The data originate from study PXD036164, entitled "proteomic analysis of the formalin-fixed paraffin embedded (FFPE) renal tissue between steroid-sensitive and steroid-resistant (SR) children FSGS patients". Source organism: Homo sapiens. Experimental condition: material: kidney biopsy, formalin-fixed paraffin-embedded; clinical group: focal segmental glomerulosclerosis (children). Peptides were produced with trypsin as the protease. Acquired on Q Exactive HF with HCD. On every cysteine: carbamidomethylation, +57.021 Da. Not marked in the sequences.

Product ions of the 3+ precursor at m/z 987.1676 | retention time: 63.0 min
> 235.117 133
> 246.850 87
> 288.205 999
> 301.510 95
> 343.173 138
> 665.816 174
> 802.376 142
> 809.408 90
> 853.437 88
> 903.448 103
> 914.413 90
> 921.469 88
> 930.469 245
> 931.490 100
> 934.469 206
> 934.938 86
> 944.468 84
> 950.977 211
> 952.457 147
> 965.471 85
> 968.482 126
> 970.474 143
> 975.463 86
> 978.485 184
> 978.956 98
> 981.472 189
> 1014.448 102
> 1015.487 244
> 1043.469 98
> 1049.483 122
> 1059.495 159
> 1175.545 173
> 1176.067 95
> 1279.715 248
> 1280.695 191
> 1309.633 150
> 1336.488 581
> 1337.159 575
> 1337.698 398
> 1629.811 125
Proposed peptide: [Formyl]-GTRPGIPFLFLEASDRDEPGTANSDLR - unlikely, 35%
Measured neutral mass: 2958.481 Da
Assignments: 288.21 is y2, 343.17 is b3, 665.82 is y12++, 802.38 is y15++, 914.41 is y17-H2O++, 930.47 is y9, 950.98 is b17++, 981.47 is p-NH3+++, 1015.49 is b18++, 1059.50 is y10, 1629.81 is b15